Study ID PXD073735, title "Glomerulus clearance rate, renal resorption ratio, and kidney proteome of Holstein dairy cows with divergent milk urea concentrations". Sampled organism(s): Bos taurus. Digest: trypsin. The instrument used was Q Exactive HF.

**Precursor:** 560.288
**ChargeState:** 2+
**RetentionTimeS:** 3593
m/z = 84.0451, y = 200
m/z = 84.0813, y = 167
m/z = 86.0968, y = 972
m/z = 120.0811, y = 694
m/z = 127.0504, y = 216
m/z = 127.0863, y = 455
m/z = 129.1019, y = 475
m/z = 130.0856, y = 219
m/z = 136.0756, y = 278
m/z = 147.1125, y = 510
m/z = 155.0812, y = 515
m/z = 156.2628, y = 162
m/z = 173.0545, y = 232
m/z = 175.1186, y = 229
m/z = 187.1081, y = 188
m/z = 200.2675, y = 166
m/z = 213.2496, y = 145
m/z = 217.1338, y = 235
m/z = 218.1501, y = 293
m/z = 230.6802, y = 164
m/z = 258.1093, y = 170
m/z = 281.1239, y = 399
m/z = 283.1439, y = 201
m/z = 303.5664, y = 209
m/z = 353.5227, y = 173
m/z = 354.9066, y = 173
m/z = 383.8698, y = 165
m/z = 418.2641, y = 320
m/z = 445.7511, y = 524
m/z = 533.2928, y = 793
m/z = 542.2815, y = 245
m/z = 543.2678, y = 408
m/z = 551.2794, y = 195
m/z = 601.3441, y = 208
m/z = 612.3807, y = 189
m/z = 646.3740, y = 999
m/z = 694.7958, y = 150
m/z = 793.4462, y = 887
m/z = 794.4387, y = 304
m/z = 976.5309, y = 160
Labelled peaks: y1 = 147.1125, y2 = 218.1501, y4 = 418.2641, y5 = 533.2928, y6 = 646.3740, y7 = 793.4462, y8++ = 445.7511, b2 = 173.0545, y1-H2O = 129.1019, y1-NH3 = 130.0856, prec-H2O++ = 551.2794, GP-CO internal = 127.0863, GP internal = 155.0812, K-NH3 immonium = 84.0813, L/I immonium = 86.0968, F immonium = 120.0811
Matches:
- GDGPFLDSLAK (high)
Chemical formula: C50H78N12O17
Monoisotopic mass: 1118.5608 Da
Intensity explained: 62%
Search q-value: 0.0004